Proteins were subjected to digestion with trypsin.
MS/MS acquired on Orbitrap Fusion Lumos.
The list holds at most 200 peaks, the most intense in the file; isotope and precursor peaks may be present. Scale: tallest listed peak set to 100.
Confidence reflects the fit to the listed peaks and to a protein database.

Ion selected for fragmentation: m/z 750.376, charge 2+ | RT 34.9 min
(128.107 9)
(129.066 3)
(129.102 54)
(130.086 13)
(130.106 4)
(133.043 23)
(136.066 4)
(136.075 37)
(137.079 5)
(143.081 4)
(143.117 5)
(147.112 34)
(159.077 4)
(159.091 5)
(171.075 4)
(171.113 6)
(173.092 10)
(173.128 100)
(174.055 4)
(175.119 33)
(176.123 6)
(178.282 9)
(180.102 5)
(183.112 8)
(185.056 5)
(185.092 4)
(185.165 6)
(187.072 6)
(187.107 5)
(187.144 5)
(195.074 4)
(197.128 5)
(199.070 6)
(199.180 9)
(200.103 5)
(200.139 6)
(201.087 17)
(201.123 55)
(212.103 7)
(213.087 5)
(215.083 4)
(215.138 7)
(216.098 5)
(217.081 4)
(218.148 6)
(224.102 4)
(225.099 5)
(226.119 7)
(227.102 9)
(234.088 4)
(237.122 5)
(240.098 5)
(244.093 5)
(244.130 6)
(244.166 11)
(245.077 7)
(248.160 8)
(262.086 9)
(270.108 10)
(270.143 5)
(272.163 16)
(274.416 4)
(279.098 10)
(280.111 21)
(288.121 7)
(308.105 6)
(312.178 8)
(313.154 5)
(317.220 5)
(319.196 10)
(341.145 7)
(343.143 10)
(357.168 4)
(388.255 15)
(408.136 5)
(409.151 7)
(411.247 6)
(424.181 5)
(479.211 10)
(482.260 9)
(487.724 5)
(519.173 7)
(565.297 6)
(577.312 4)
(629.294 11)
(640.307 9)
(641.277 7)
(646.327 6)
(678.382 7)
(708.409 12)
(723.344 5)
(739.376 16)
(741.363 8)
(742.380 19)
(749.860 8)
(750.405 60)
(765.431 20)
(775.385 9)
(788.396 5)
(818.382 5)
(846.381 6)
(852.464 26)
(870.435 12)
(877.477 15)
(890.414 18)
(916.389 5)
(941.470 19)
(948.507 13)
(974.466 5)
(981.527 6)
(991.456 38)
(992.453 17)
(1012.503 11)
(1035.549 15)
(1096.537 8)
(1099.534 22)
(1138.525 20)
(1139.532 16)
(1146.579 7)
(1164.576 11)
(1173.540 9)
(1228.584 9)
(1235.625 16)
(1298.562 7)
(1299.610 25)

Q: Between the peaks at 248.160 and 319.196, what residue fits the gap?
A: The gap equals 71.036 and corresponds to alanine (A), which has a residue mass of 71.037.

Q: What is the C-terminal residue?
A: The residue is lysine (K).

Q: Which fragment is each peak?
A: 147.11 is y1, 248.16 is y2, 319.20 is y3, 482.26 is y4, 629.29 is y5, 742.38 is y6, 870.44 is y7, 941.47 is y8, 1012.50 is y9, 1099.53 is y10, 1228.58 is y11, 1299.61 is y12, 201.12 is b2, 272.16 is b3, 129.10 is y1-H2O, 130.09 is y1-NH3, 565.30 is y5-CH4SO, 678.38 is y6-CH4SO, 877.48 is y8-CH4SO, 948.51 is y9-CH4SO, 1035.55 is y10-CH4SO, 1235.63 is y12-CH4SO, 183.11 is b2-H2O, 173.13 is a2, 244.17 is a3, 741.36 is prec-H2O^2, 270.11 is internal AES-H2O, 288.12 is internal AES, 136.08 is Imm-Y, 130.11 is y1-H2O M+1, 137.08 is Imm-Y M+1

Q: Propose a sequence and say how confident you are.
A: TVAESAAQLM(ox)YATK, 0.99

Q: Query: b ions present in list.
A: b2 and b3.

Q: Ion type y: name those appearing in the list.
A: y1, y2, y3, y4, y5, y6, y7, y8, y9, y10, y11 and y12.

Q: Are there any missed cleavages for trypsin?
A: No, none.

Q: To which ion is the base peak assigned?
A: m/z 173.128: a2, the first 2 residues (TV), charge 1+, minus CO.